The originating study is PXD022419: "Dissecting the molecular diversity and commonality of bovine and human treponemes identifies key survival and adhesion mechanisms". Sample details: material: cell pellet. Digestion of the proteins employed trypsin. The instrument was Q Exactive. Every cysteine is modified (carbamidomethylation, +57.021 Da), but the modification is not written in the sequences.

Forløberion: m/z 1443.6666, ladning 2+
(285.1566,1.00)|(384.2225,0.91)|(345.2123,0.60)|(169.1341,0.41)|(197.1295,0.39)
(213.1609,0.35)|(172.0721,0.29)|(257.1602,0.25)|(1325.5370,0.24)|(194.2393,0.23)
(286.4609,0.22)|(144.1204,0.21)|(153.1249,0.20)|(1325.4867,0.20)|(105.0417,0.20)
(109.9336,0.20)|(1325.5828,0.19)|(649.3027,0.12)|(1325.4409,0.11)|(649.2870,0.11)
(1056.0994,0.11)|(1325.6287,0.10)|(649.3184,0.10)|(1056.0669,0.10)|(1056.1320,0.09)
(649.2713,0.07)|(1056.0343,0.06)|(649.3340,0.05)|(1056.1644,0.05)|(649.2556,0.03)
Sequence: VINGIPVTDYTLCDSCGLCVSGCPTK (about even)
Neutral mass: 2885.319 Da
Fragment matches:
| m/z | ion |
|---|---|
| 345.2123 | y3 |
| 649.3027 | y6 |
| 1325.5828 | y12 |
| 213.1609 | b2 |
| 384.2225 | b4 |
| 285.1566 | int. ING |